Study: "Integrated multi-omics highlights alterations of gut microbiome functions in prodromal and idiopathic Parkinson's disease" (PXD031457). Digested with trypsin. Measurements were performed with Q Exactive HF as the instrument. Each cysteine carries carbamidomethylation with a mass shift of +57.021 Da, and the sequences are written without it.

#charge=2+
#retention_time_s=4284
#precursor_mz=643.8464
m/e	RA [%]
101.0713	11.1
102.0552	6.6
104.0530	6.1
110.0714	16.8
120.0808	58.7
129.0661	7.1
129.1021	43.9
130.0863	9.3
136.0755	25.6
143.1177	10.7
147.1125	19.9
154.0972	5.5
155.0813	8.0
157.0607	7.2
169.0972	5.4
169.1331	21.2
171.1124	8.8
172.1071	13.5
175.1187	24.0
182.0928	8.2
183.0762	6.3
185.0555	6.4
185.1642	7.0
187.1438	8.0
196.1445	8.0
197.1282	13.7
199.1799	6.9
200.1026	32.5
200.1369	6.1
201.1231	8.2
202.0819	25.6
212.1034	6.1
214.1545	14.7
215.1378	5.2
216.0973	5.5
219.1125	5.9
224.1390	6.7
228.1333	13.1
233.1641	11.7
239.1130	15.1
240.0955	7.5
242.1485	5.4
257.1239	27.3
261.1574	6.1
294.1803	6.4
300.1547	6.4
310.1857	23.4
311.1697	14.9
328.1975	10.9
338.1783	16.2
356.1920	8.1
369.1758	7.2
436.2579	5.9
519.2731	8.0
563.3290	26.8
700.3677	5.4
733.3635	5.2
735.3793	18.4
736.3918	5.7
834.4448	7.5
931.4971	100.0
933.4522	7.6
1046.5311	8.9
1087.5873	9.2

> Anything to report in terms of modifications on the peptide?
None.

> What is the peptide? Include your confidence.
QAGVPVGDAFIGR [0.99]

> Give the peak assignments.
175.1187 → y1
563.3290 → y5
735.3793 → y7
834.4448 → y8
931.4971 → y9
1087.5873 → y11
200.1026 → b2
257.1239 → b3
356.1920 → b4
328.1975 → y3-NH3
182.0928 → b2-H2O
183.0762 → b2-NH3
239.1130 → b3-H2O
240.0955 → b3-NH3
338.1783 → b4-H2O
101.0713 → a1
172.1071 → a2
129.0661 → internal AG
143.1177 → internal IG-CO
169.1331 → internal VP-CO
171.1124 → internal IG
197.1282 → internal VP
219.1125 → internal AF
228.1333 → internal AGV
233.1641 → internal FI-CO
261.1574 → internal FI
369.1758 → internal PVGD
120.0808 → imm F

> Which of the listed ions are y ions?
y1, y5, y7, y8, y9 and y11.

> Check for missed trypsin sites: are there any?
Count: 0.